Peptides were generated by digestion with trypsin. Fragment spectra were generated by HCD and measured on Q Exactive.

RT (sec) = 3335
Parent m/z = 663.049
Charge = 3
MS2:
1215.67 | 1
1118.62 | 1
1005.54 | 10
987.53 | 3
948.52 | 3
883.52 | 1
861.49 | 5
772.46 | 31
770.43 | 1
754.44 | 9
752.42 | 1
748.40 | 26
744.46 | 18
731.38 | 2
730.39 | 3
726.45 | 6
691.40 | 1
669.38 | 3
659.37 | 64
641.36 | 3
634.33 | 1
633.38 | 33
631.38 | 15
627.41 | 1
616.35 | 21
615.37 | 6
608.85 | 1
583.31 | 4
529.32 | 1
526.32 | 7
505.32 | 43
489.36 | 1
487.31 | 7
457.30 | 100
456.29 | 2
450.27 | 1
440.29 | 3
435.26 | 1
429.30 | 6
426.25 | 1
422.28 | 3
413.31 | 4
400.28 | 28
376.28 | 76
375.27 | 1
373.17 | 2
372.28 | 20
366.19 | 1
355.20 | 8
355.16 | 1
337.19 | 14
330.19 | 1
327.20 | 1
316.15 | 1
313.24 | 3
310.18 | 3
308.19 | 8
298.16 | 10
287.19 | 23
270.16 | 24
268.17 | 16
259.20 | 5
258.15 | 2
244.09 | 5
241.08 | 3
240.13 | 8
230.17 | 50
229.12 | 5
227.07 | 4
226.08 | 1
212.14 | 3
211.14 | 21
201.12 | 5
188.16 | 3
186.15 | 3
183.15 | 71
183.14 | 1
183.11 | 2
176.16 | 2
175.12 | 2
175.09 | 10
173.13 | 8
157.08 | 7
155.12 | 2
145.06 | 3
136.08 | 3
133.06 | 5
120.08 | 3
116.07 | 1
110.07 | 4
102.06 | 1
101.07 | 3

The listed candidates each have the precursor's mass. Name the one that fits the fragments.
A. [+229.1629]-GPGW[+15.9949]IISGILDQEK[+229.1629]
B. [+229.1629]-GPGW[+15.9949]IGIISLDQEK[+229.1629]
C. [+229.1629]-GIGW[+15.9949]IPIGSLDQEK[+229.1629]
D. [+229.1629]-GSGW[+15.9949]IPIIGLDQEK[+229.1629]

C = [+229.1629]-GIGW[+15.9949]IPIGSLDQEK[+229.1629]. Matching b and y ions: 8 for A, 8 for B, 14 for C and 6 for D.

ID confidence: very likely
Identified fragments:
376.28,y1+
505.32,y2+
633.38,y3+
748.40,y4+
861.49,y5+
948.52,y6+
1005.54,y7+
1118.62,y8+
1215.67,y9+
287.19,b1+
400.28,b2+
457.30,b3+
659.37,b4+
772.46,b5+
487.31,y2-H2O+
616.35,y3-NH3+
308.19,y3-H2O++
730.39,y4-H2O+
731.38,y4-NH3+
366.19,y4-NH3++
987.53,y7-H2O+
641.36,b4-H2O+
754.44,b5-H2O+
259.20,a1+
372.28,a2+
429.30,a3+
631.38,a4+
744.46,a5+
145.06,internal-GS
173.13,internal-SL-CO
183.11,internal-SL-H2O
183.15,internal-IP-CO
201.12,internal-SL
211.14,internal-IP
229.12,internal-LD
240.13,internal-IGS-H2O
244.09,internal-DQ
258.15,internal-IGS
268.17,internal-PIG
316.15,internal-SLD
355.20,internal-PIGS
373.17,internal-GSLD
583.31,internal-PIGSLD
101.07,imm(Q)
102.06,imm(E)
230.17,whole tag